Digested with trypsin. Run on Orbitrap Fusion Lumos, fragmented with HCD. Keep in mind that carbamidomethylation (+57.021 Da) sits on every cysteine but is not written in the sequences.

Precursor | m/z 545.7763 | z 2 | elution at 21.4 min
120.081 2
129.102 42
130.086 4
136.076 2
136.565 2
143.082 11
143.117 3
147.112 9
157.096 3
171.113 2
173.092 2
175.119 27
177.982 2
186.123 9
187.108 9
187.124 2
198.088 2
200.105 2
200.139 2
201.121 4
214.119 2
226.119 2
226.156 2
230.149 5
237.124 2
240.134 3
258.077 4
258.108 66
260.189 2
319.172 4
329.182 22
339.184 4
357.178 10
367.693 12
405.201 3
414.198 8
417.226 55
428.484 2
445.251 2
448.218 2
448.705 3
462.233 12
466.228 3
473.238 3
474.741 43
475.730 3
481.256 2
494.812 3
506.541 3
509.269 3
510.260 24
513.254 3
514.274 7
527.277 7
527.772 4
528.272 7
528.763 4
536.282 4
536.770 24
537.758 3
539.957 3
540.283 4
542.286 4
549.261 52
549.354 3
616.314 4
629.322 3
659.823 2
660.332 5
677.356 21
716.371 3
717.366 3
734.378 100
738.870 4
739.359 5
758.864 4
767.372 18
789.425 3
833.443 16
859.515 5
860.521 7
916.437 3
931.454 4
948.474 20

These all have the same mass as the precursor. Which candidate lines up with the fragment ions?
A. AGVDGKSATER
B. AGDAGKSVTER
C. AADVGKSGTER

Candidate C. For the b and y ions, the match counts are 4 for A, 3 for B and 18 for C.

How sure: near certain
Interpreted peaks: y1 175.119, y4 462.233, y5 549.261, y6 677.356, y6²⁺ 339.184, y7 734.378, y7²⁺ 367.693, y8 833.443, y8²⁺ 417.226, y9 948.474, y9²⁺ 474.741, y10²⁺ 510.260, b2 143.082, b3 258.108, b4 357.178, b5 414.198, b7 629.322, b10 916.437, y6-NH3 660.332, y7-H2O 716.371, y9-NH3 931.454, y9-NH3²⁺ 466.228, a4 329.182, parent-H2O²⁺ 536.770, VG-CO internal 129.102, VG internal 157.096, GK internal 186.123